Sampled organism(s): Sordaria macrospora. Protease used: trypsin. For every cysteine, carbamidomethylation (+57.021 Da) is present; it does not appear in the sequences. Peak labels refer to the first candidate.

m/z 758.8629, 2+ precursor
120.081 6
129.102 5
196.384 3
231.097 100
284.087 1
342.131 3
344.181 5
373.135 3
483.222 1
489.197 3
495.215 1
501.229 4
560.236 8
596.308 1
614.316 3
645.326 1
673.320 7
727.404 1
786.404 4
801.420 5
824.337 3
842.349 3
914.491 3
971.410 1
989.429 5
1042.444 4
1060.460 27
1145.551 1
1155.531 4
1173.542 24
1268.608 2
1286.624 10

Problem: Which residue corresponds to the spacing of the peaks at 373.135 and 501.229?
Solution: The match is lysine (K): gap 128.094, residue mass 128.095.

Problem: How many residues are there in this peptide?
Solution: It contains 14 residues.

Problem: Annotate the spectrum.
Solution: 120.081 -> immonium F, 231.097 -> y(2), 284.087 -> b(3)-H2O, 342.131 -> int PDE, 344.181 -> y(3), 373.135 -> b(4), 483.222 -> b(5)-H2O, 489.197 -> int PDEF, 495.215 -> b(9)^2, 501.229 -> b(5), 560.236 -> int PDEFA, 673.320 -> int PDEFAI, 786.404 -> y(7)-H2O, 824.337 -> b(8)-H2O, 842.349 -> b(8), 971.410 -> b(9)-H2O, 989.429 -> b(9), 1042.444 -> b(10)-H2O, 1060.460 -> b(10), 1145.551 -> a(11), 1155.531 -> b(11)-H2O, 1173.542 -> b(11), 1268.608 -> b(12)-H2O, 1286.624 -> b(12)

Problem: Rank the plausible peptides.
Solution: EGDAKPDEFAIIPD (confidence 99%)